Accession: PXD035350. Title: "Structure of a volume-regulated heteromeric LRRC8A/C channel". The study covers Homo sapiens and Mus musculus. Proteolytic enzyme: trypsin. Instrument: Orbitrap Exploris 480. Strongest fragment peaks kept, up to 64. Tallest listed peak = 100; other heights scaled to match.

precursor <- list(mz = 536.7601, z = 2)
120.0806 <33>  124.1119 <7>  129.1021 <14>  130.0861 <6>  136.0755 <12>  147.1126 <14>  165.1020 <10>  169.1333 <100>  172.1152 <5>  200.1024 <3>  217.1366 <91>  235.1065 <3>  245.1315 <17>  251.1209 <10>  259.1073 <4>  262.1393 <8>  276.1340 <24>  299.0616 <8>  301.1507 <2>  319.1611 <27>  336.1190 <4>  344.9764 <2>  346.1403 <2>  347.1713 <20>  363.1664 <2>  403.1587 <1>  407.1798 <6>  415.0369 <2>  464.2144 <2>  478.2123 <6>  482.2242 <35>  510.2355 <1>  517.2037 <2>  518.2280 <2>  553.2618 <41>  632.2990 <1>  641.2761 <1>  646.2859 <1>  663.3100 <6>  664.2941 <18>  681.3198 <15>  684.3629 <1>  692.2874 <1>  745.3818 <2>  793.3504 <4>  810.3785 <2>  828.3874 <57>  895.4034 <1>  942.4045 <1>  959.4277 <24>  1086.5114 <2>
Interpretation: IMFQAYGDK
Probability: 99%
Modified residues: none | Calculated monoisotopic mass: 1071.5059 Da | Matched intensity: 74% | Bond coverage: 8 of 8 | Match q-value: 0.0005 | Precursor neutral mass: 1071.506 Da | Order taken from the database: none
Matched peaks:
ion	m/z
imm. F	120.0806
y1-H2O	129.1021
y1-NH3	130.0861
imm. Y	136.0755
y1	147.1126
int QA	200.1024
a2	217.1366
int AY	235.1065
b2	245.1315
y2	262.1393
int FQ	276.1340
y3-H2O	301.1507
y3	319.1611
int YGD	336.1190
int FQA	347.1713
int QAY	363.1664
y4-H2O	464.2144
int MFQA	478.2123
y4	482.2242
int FQAY	510.2355
y5	553.2618
y6-H2O	663.3100
y6-NH3	664.2941
y6	681.3198
y7-H2O	810.3785
y7	828.3874
y8-NH3	942.4045
y8	959.4277